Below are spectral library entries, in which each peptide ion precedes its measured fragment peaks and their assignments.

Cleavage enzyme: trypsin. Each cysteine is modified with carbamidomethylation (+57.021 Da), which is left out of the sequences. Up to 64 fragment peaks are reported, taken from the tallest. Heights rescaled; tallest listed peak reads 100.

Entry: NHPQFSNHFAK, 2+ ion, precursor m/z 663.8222
101.071 3 imm(Q)
102.055 3
106.272 3
110.071 30 imm(H)
120.081 22 imm(F)
129.066 3
129.102 14 y1-H2O
147.113 15 y1
155.082 4
166.061 4
179.093 3
199.132 4
207.088 12
213.087 10
215.317 4
218.150 6 y2
224.114 17 a2
233.910 3
235.082 63 b2-NH3
237.229 3
239.113 14
241.373 3
245.522 3
252.109 100 b2
308.188 3
335.405 4
358.207 3
365.219 5 y3
446.252 4
449.232 4
464.250 52
467.718 5
473.202 4 b8-NH3 2+
481.716 14 b8 2+
502.280 5 y4
538.269 13 y9 2+
591.257 3
592.292 5
606.378 3
616.316 4 y5
655.302 5 parent-NH3 2+
711.321 4 b6
712.318 5
739.369 5
825.355 5 b7
850.417 5 y7
858.389 12
929.447 4
978.474 4 y8
1058.508 5 y9-NH3
1075.530 50 y9
1077.522 5
Posterior probability: 0.99

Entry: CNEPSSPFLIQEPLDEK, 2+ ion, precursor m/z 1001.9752
139.050 4
147.113 7 y1
167.081 5 int PS-H2O
184.072 15
185.092 4 int PS
213.033 4
217.133 8 int PF-CO
226.083 5 int NE-H2O
230.059 28
244.093 8 int NE
245.127 7 int PF
254.114 10 int PSS-H2O
257.070 5 b2-H2O
258.054 27 b2-NH3
258.145 14 y2-H2O
272.124 5 int PSS
275.081 86 b2
276.155 18 y2
326.172 14 int PLD
358.212 12 int PFL
359.102 4
365.145 5
370.070 4
376.126 10 a3
386.112 12 b3-H2O
387.096 16 b3-NH3
391.181 16 y3
404.123 82 b3
406.122 4
445.243 5 int SPFL
455.213 12 int EPLD
471.295 6 int PFLI
516.245 4 int PSSPF
583.312 8 y5-H2O
599.353 4 int PFLIQ
601.319 100 y5
611.318 4
627.276 5
629.329 10 int PSSPFL
640.207 7
657.228 5 b6-H2O
658.218 6 b6-NH3
675.243 6 b6
712.349 13 y6-H2O
724.404 3
728.399 12 int PFLIQE
730.361 21 y6
742.413 7
840.417 8 y7-H2O
841.393 22 y7-NH3
858.419 25 y7
971.503 34 y8
999.521 11
1015.430 4
1053.563 6
1084.590 16 y9
1231.655 7 y10
1325.691 4
1328.711 50 y11
1415.741 13 y12
1502.769 9 y13
1582.807 4 y14-NH3
1599.829 45 y14
1600.825 49 y14 iso1
Posterior probability: 0.99